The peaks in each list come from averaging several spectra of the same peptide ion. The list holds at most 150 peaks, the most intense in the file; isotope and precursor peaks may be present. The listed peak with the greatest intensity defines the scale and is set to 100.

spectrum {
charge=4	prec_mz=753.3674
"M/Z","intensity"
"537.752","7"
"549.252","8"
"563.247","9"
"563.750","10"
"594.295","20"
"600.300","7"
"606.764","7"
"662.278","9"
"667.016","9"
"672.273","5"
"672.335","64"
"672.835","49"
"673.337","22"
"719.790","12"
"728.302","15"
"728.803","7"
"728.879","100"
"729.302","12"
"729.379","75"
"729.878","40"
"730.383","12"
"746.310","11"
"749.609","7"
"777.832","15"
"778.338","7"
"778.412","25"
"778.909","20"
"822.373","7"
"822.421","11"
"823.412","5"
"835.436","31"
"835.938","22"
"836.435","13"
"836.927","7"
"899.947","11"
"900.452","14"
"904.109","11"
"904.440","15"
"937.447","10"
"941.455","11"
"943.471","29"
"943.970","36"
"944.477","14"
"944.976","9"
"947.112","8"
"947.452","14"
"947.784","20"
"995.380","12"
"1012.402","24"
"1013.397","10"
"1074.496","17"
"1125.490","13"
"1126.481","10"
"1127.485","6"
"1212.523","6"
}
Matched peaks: y8++ = 537.75, b11++ = 563.25, b11++ M+1 = 563.75, y9++ = 594.30, y15+++ = 600.30, b12++ = 606.76, b13-H2O++ = 662.28, y17+++ = 667.02, y11++ = 672.34, y11++ M+1 = 672.84, y11++ M+2 = 673.34, b14-NH3++ = 719.79, b14++ = 728.30, b14++ M+1 = 728.80, y12++ = 728.88, b14++ M+2 = 729.30, y12++ M+1 = 729.38, y12++ M+2 = 729.88, y12++ M+3 = 730.38, b15++ = 777.83, b15++ M+1 = 778.34, y13++ = 778.41, y13++ M+1 = 778.91, y6 = 822.42, y6 M+1 = 823.41, y14++ = 835.44, y14++ M+1 = 835.94, y14++ M+2 = 836.44, y14++ M+3 = 836.93, y15++ = 899.95, y15++ M+1 = 900.45, y24+++ = 904.11, y24+++ M+1 = 904.44, y7 = 937.45, y16++ = 943.47, y16++ M+1 = 943.97, y16++ M+2 = 944.48, y16++ M+3 = 944.98, y25+++ = 947.11, y25+++ M+1 = 947.45, y25+++ M+2 = 947.78, b10-NH3 = 995.38, b10 = 1012.40, b10 M+1 = 1013.40, y8 = 1074.50, b11 = 1125.49, b11 M+1 = 1126.48, b11 M+2 = 1127.49, b12 = 1212.52
Putative peptide: GNEGDMHGTLLSENVIGVIHDHYVTFR [99%]
Monoisotopic mass: 3009.4403 Da
Share of listed intensity explained: 95%
Residues whose order the peaks leave open: G1-N2, G4-L10, G17-V18, H22-R27

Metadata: The biological material was derived from Zea mays. Fragmentation = CID.